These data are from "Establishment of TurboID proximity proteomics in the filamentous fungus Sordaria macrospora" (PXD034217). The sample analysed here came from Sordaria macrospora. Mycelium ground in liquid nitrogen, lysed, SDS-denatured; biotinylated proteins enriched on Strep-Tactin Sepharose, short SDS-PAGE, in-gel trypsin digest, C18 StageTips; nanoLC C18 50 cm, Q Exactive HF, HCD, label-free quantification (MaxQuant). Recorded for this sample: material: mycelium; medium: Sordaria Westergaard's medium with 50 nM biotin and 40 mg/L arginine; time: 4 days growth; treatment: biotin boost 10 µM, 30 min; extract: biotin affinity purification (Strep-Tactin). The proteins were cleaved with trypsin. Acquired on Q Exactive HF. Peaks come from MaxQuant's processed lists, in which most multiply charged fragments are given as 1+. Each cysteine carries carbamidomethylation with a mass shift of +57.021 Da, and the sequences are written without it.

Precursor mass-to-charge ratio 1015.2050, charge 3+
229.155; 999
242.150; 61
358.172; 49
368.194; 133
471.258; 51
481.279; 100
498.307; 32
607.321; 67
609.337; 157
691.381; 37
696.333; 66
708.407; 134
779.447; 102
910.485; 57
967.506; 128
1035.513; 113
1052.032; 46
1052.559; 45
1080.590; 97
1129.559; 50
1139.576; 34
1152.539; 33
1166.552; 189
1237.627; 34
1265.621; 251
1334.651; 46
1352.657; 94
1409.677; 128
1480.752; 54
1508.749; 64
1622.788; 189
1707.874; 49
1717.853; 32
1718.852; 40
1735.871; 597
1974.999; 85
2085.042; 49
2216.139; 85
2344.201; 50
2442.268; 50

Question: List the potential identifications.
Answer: LQVEHPTTEMVSGVNLPAAQLQVAMGIPL [99%]

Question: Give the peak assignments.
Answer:
229.155: y2
1735.871: b16
1265.621: b11
1622.788: b15
1166.552: b10
609.337: int(PAAQLQ)
368.194: int(PAAQ)
1409.677: b13
1035.513: b9
481.279: int(PAAQL)
1352.657: b12
1974.999: b19
2216.139: b21
607.321: b5
696.333: b13-H2O^2
1508.749: b14
242.150: b2
1480.752: a14
2344.201: b22
1707.874: a16
2085.042: b20-H2O
358.172: int(SGVN)
1052.032: b20^2
1334.651: b12-H2O
1718.852: b16-NH3
1237.627: a11
1717.853: b16-H2O